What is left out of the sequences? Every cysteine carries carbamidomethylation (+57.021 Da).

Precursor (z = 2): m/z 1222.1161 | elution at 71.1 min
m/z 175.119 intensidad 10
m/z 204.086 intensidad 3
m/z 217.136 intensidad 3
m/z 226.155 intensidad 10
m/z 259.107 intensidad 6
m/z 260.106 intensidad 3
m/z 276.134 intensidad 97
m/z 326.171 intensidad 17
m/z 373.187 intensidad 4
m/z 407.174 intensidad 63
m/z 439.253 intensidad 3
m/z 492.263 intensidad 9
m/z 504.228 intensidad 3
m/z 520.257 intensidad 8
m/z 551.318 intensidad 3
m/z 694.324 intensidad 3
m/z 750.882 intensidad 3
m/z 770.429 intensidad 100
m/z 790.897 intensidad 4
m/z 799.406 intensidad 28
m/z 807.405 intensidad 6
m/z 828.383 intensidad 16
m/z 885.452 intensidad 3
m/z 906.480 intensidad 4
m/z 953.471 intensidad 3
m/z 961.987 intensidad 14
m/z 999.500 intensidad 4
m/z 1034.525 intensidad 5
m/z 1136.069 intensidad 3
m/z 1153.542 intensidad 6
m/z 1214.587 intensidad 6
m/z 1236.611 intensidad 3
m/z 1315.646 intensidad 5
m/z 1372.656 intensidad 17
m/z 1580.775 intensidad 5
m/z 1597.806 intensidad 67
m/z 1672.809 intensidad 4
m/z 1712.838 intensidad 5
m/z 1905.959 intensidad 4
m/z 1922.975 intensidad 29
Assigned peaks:
y(1) 175.119
y(6) 770.429
y(7) 885.452
y(8) 999.500
y(10) 1214.587
y(12) 1372.656
y(13)^2 750.882
y(14) 1597.806
y(14)^2 799.406
y(15) 1712.838
y(17) 1922.975
y(17)^2 961.987
b(2) 276.134
b(3) 407.174
b(4) 520.257
b(15) 1672.809
y(14)-NH3 1580.775
y(14)-NH3^2 790.897
y(17)-NH3^2 953.471
b(2)-NH3 259.107
a(4) 492.263
PK internal 226.155
QM internal 260.106
PLD internal 326.171
QMI internal 373.187
IPLD internal 439.253
PLDPK internal 551.318
Top hit: FQMIPLDPKGTSQNDPNWVVR selected as M+1 (0.90)
Explained intensity: 89%; Cleavages seen: 12 of 20; From protein: Thrombospondin-1 (THBS1, P07996); Residues: 960-980

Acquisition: Organism: Homo sapiens. Proteins were cut into peptides with trypsin. For these spectra the fragmentation method was HCD.